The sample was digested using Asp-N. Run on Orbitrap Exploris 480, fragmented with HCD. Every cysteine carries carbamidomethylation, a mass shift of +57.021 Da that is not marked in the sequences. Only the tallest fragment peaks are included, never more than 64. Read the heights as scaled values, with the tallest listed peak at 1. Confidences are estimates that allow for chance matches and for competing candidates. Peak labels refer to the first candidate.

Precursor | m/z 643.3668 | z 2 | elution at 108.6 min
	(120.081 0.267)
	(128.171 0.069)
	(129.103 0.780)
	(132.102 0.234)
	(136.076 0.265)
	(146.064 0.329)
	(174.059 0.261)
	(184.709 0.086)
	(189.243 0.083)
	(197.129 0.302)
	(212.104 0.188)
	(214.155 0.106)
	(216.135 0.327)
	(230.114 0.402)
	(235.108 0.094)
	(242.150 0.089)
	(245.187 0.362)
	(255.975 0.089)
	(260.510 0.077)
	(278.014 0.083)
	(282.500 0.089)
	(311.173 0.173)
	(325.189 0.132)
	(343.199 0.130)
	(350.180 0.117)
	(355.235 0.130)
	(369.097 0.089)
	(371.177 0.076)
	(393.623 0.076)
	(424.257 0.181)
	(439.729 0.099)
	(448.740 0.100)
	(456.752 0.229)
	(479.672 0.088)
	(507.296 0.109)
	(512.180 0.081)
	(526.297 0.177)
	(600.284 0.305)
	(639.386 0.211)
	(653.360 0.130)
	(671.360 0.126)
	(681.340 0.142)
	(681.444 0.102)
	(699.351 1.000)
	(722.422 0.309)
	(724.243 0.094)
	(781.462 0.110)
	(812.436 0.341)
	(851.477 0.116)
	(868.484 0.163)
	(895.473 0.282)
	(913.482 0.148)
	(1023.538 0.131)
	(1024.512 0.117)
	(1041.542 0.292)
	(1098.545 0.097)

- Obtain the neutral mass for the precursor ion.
  1284.719 Da, from (m/z − 1.00728) × 2.

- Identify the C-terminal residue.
  Residue: leucine or isoleucine (L/I).

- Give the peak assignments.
  132.102: y1+ +L, 245.187: y2+ +I, 174.059: b1+ +[Acetyl]-M, 600.284: b5+, 699.351: b6+ +V, 350.180: b6++, 812.436: b7+ +L, 913.482: b8+ +T, 1041.542: b9+ +Q, 355.235: y3-H2O+, 371.177: b3-H2O+, 681.340: b6-H2O+, 895.473: b8-H2O+, 1023.538: b9-H2O+, 1024.512: b9-NH3+, 146.064: a1+, 671.360: a6+, 311.173: int(PNV), 325.189: int(LTQ-H2O), 343.199: int(LTQ), 424.257: int(PNVL), 653.360: int(PNVLTQ)

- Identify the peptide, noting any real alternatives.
  [Acetyl]-MSKPNVLTQIL (strong)

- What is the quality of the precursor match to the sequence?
  The calculated m/z equals 643.3629; accordingly, the error equals +6.1 ppm.

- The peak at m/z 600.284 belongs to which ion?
  It is b5+ at m/z 600.284: the first 5 residues (MSKPN), charge 1+.

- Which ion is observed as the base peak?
  At m/z 699.351: b6+, corresponding to the first 6 residues (MSKPNV), charge 1+.

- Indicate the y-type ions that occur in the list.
  y1 and y2.